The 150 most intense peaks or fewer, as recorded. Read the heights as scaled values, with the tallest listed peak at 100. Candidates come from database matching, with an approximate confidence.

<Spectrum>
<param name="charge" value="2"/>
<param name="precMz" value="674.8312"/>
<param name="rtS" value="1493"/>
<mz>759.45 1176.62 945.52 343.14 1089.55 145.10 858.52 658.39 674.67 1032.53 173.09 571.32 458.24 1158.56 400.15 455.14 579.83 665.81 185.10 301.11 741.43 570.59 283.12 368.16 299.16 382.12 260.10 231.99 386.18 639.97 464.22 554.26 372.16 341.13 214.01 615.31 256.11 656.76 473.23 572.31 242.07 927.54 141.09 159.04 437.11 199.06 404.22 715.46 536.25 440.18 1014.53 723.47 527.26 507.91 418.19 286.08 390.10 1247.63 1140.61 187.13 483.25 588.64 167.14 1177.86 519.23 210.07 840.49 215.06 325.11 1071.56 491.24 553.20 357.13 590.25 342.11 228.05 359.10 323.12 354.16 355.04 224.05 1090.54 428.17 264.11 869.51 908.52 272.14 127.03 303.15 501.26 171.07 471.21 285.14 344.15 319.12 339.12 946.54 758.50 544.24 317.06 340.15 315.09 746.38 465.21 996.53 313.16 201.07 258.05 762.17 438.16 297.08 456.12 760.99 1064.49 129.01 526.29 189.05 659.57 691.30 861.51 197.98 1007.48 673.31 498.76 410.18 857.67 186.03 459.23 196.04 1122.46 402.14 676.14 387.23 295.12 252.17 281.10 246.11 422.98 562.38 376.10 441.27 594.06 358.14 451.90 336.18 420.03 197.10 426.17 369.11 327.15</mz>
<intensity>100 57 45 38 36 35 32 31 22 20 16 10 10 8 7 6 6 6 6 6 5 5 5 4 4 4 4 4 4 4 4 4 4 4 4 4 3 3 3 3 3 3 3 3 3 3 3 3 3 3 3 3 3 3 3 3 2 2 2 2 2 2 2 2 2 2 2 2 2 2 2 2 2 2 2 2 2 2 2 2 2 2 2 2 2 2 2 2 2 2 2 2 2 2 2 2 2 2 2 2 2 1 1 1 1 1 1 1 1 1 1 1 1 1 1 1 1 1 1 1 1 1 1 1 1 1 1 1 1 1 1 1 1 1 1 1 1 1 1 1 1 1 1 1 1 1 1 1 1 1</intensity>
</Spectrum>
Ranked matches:
  TASGSSVTSLDGTR[Label:13C(6)15N(4)] (almost certain, 99%)
Modified residues: a heavy SILAC label on R14
Formula: C46[13C]6H91N13[15N]4O24
Intensity explained: 65%
Backbone bonds with an ion: 13 of 13
Protein: Protein NDRG1 (NDRG1, Q92597)
Peak assignments:
- 759.45: y_7
- 1176.62: y_12
- 945.52: y_9
- 343.14: y_3
- 1089.55: y_11
- 145.10: a_2
- 858.52: y_8
- 658.39: y_6
- 1032.53: y_10
- 173.09: b_2
- 571.32: y_5
- 458.24: y_4
- 1158.56: y_12-H2O
- 665.81: prec-H2O^2+
- 185.10: y_1
- 741.43: y_7-H2O
- 299.16: b_4-H2O
- 260.10: b_3
- 386.18: b_5-H2O
- 554.26: y_5-NH3
- 242.07: b_3-H2O
- 927.54: y_9-H2O
- 404.22: b_5
- 440.18: y_4-H2O
- 1014.53: y_10-H2O
- 286.08: y_2
- 1247.63: y_13
- 167.14: y_1-H2O
- 840.49: y_8-H2O
- 1090.54: y_11 13C
- 946.54: y_9 13C
- 659.57: y_6 13C
- 459.23: y_4 13C
- 387.23: b_5-H2O 13C

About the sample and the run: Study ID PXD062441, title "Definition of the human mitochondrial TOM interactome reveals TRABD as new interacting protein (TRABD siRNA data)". Sample source (organism): Homo sapiens. Conditions of this sample: strain: HEK293 Flp-In T-REx; material: whole cell lysate; medium: SILAC DMEM high glucose with 10% dialyzed FBS; time: 72 h after siRNA transfection; silac mix: TRABD siRNA versus non-targeting siRNA. Digestion enzyme: trypsin. The measurements used Orbitrap Ascend as the mass spectrometer and HCD for fragmentation. The fragment scans are low resolution (about ±0.5 m/z).